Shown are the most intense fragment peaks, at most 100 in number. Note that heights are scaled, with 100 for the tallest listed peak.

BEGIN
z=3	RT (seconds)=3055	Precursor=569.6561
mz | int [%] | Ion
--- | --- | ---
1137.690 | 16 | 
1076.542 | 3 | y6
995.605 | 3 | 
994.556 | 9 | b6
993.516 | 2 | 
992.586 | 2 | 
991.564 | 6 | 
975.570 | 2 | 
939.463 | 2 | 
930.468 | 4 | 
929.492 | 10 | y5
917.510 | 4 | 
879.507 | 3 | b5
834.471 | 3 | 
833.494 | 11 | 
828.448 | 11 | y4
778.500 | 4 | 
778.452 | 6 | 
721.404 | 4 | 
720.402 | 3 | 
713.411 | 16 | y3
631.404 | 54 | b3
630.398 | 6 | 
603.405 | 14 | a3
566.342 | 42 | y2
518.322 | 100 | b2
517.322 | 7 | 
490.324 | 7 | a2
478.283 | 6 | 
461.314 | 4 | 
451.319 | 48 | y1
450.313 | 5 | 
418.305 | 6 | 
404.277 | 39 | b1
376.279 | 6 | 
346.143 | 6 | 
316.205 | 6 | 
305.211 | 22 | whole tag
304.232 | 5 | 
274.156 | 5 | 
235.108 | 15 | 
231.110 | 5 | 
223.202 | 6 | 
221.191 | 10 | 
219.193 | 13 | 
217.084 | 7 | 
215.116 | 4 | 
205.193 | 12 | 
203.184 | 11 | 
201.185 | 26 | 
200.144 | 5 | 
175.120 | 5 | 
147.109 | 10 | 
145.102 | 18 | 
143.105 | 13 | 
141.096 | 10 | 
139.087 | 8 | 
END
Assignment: (itraq8)-VNLFTDFDK(itraq8)
P(correct): 99%
Modified residues: an iTRAQ 8-plex tag on the N-terminus and an iTRAQ 8-plex tag on K9
Formula: C65[13C]14H123N17[15N]2O22
Theoretical neutral mass: 1705.9500 Da
Precursor error: -2.1 ppm
Matched intensity: 55%
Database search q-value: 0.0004
Precursor neutral mass: 1705.946 Da
Order not fixed by the main ion series: none

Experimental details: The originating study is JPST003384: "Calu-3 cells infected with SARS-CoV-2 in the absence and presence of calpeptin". The sample derives from Homo sapiens. The sample: strain: Calu-3; material: cells. The enzyme used for digestion was trypsin. The peptides were measured on TripleTOF 5600.